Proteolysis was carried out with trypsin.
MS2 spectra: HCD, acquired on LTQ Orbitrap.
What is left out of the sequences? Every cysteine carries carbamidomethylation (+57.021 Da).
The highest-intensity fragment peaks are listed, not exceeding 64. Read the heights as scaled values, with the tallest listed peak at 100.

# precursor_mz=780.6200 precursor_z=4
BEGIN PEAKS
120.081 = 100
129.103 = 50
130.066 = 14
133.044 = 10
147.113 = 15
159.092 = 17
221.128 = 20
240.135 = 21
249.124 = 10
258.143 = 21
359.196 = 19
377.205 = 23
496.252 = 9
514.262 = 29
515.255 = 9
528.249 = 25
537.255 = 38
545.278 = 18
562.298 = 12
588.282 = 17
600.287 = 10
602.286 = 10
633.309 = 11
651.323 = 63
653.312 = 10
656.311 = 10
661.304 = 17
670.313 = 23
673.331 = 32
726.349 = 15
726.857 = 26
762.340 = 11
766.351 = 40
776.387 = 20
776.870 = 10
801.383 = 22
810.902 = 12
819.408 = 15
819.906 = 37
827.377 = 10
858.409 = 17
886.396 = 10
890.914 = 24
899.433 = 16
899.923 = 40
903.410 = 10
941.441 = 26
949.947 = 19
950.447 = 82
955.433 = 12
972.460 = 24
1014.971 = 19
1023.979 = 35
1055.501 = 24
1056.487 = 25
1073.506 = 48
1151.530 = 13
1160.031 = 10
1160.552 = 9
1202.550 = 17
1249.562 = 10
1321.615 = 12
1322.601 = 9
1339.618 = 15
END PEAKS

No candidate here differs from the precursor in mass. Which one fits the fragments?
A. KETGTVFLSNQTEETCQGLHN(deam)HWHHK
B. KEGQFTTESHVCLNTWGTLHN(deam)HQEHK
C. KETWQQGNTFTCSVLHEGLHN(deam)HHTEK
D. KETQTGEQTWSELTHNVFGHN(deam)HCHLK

Select C (KETWQQGNTFTCSVLHEGLHN(deam)HHTEK).

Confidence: very strong, 99%
Peak identities:
- 120.081: F immonium
- 129.103: y1-H2O
- 130.066: y2-NH3++
- 133.044: C(cam) immonium
- 147.113: y1
- 159.092: W immonium
- 240.135: b2-H2O
- 249.124: y4-NH3++
- 258.143: b2
- 359.196: b3
- 377.205: y3
- 496.252: y4-H2O
- 514.262: y4
- 528.249: b4-NH3
- 537.255: b9++
- 545.278: b4
- 600.287: y15+++
- 602.286: b10-NH3++
- 633.309: y5-H2O
- 651.323: y5
- 656.311: b5-NH3
- 661.304: b11++
- 670.313: y11++
- 673.331: b5
- 726.857: y12++
- 766.351: y6
- 776.387: y13++
- 801.383: b6
- 810.902: y14-H2O++
- 819.906: y14++
- 858.409: b7
- 886.396: y7-NH3
- 890.914: b15++
- 899.923: y15++
- 903.410: y7
- 941.441: y16-H2O++
- 950.447: y16++
- 955.433: b8-NH3
- 972.460: b8
- 1014.971: b17-H2O++
- 1023.979: b17++
- 1055.501: b9-H2O
- 1056.487: b9-NH3
- 1073.506: b9
- 1151.530: y20-NH3++
- 1160.031: y20++
- 1202.550: y10
- 1321.615: b11
- 1322.601: y11-NH3
- 1339.618: y11